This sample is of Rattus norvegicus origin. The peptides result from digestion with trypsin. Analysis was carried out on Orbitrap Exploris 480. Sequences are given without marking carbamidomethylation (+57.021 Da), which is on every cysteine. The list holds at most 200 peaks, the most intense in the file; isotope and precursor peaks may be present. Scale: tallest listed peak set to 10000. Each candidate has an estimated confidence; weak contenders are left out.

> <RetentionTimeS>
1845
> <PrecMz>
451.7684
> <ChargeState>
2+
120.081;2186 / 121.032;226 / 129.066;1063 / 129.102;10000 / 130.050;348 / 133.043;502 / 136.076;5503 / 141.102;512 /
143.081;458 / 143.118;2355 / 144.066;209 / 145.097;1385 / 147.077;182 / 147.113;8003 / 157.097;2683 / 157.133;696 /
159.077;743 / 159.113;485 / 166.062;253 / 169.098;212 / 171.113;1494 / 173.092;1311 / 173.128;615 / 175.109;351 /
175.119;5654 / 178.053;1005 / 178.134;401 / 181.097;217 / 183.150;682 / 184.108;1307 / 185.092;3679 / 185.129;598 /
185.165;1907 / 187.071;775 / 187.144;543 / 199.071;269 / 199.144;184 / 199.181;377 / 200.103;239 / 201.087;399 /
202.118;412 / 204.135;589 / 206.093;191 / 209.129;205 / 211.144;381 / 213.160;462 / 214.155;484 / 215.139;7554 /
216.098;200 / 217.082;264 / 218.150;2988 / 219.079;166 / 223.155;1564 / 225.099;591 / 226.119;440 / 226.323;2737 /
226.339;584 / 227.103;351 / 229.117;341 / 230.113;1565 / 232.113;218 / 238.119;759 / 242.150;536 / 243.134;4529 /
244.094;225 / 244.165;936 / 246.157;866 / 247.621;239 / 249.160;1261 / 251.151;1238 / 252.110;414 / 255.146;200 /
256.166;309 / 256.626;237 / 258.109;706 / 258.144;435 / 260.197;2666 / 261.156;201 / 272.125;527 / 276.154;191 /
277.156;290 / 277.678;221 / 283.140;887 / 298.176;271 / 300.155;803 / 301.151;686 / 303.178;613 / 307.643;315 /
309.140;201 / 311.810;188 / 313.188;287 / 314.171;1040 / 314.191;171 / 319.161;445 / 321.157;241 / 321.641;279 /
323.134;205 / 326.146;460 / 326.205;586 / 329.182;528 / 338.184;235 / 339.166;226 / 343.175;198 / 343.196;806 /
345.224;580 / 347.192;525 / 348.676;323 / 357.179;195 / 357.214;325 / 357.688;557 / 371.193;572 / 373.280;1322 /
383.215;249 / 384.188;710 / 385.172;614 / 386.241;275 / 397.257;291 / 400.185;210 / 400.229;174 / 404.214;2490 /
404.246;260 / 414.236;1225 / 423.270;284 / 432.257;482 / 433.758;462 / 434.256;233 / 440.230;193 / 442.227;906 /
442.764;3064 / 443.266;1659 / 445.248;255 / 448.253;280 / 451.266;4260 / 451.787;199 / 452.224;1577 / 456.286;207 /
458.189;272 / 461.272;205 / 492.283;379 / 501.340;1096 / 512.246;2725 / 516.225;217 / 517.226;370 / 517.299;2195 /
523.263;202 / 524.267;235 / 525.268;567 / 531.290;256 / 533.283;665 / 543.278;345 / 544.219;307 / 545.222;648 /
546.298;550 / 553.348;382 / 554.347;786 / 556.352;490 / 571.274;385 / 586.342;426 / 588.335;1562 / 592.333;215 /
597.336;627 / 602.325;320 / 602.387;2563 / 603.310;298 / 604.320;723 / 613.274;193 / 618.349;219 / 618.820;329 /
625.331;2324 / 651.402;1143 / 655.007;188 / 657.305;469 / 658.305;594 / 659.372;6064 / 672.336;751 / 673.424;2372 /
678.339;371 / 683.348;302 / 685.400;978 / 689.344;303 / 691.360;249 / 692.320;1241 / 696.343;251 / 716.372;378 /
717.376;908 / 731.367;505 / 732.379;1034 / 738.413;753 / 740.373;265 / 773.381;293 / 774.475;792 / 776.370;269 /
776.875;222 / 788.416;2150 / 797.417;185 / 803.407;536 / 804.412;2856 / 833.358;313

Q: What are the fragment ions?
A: 147.113 (y1); 260.197 (y2); 373.280 (y3); 501.340 (y4); 602.387 (y5); 673.424 (y6); 774.475 (y7); 230.113 (b2); 301.151 (b3); 129.102 (y1-H2O); 283.140 (b3-H2O); 384.188 (b4-H2O); 385.172 (b4-NH3); 512.246 (b5-H2O); 625.331 (b6-H2O); 738.413 (b7-H2O); 202.118 (a2); 442.764 (p-H2O(2+)); 343.196 (internal TQL); 414.236 (internal ATQL); 443.266 (p-H2O(2+) 13C)

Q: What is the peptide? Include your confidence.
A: QTATQLLK - near certain

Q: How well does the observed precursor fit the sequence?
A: From the calculated m/z, 451.7689, an error of -1.1 ppm follows.

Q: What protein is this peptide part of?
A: Large ribosomal subunit protein eL8 (Rpl7a, P62425), residues 90 to 97; it is shared, with other genes numbering 17.

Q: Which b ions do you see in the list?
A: b2 and b3.